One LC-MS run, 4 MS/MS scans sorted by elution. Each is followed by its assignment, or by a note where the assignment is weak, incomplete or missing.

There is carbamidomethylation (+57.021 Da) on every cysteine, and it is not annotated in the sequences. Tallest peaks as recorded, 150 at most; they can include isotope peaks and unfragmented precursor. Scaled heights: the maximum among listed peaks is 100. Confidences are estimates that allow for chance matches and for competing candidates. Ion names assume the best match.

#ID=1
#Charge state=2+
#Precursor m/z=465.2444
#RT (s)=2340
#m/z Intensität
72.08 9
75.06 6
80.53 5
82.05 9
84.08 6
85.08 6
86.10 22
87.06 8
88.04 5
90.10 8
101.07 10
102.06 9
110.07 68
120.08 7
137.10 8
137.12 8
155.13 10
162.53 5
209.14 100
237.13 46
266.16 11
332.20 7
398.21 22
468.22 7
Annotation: -
Leading candidate: none found

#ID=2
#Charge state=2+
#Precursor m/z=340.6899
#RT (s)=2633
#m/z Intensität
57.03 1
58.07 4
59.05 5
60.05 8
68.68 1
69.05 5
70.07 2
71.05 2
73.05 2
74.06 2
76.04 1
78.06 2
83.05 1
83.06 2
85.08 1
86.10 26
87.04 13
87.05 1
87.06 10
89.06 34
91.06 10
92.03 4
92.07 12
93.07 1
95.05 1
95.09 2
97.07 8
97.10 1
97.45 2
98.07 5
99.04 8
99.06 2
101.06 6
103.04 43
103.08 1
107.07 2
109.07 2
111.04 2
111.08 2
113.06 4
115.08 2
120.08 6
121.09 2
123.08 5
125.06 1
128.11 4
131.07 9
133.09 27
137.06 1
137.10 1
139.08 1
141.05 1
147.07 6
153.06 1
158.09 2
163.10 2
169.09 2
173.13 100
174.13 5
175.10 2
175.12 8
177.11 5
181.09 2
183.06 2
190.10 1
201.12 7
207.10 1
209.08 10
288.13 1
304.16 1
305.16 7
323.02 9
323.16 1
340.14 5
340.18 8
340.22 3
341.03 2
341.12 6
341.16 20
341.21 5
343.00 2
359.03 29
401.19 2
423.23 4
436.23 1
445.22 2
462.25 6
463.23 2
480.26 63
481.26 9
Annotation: -
Leading candidate: not identified

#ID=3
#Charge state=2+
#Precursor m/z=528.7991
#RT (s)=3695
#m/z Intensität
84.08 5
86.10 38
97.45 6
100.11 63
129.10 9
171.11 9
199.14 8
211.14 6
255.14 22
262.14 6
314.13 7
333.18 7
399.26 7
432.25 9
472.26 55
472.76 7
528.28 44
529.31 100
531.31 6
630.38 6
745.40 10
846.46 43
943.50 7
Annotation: -
Leading candidate: no confident match

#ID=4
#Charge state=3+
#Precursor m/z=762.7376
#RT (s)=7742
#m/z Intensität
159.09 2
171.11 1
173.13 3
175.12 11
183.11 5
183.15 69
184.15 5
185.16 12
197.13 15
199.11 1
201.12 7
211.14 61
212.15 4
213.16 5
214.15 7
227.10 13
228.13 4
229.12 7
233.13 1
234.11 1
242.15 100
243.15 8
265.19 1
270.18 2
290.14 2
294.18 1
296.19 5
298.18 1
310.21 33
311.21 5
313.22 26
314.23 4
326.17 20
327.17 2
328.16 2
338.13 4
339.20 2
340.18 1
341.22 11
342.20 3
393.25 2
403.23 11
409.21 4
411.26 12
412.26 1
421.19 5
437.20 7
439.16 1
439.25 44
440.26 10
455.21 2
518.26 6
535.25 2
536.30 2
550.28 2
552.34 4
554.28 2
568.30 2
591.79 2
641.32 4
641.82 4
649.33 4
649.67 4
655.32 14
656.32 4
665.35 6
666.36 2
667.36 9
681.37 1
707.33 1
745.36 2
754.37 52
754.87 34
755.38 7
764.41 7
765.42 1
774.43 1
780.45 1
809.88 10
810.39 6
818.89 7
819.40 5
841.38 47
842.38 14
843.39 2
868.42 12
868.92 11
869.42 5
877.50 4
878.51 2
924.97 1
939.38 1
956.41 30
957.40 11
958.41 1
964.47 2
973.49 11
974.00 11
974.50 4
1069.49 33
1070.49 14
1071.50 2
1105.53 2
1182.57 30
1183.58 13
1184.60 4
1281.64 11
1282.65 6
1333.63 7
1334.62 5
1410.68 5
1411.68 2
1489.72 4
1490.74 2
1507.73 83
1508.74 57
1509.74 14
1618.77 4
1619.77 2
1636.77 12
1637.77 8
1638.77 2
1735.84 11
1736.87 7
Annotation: -
Leading candidate: no peptide assigned

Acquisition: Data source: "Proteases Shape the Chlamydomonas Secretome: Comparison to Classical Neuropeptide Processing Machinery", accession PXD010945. Biological source: Chlamydomonas reinhardtii. Sample details: material: soluble secretome of mating gametes; extract: SDS-PAGE gel slice, tryptic digest. Cleaved with trypsin. Spectra from Orbitrap Fusion.